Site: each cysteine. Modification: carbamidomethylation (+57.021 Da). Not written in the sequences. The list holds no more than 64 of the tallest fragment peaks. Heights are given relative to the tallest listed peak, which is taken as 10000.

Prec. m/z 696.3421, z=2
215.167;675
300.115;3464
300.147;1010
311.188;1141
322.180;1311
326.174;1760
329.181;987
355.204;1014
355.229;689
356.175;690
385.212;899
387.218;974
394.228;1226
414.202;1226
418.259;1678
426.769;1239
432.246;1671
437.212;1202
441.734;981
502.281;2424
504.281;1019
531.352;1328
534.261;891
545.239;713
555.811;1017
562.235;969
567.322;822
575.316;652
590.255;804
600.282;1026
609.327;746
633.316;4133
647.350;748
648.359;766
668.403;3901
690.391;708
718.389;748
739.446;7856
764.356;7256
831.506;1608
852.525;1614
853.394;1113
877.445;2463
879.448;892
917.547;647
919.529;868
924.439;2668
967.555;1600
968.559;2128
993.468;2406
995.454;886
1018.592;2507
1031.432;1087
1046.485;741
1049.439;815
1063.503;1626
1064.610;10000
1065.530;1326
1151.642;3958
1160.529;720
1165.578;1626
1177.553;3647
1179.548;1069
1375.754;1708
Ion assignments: 355.204 [y3 +AHK] | 502.281 [y4 +F] | 633.316 [y5 +M] | 764.356 [y6 +M] | 877.445 [y7 +L] | 1063.503 [y9 +AD] | 1177.553 [y10 +N] | 329.181 [b3 +TLN] | 1046.485 [y9-NH3] | 1160.529 [y10-NH3]
Shortlist:
1) TLNADLMMFAHK: 99%
PTMs: none
Matched intensity: 22%
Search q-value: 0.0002
Organism: Mus musculus
Neutral mass: 1390.670 Da
Stretches of unproven order: T1-L2, A4-D5, A10-K12

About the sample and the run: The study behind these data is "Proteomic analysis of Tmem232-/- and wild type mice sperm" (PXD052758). Biological source: Mus musculus. Sample details: material: sperm from caudal epididymis; time: 8 weeks old; multiplexed genotypes: Tmem232 knockout and wild type. Proteolysis was carried out with trypsin. Spectra from timsTOF Pro. Charge deconvolution was applied to those fragments whose charge was readable.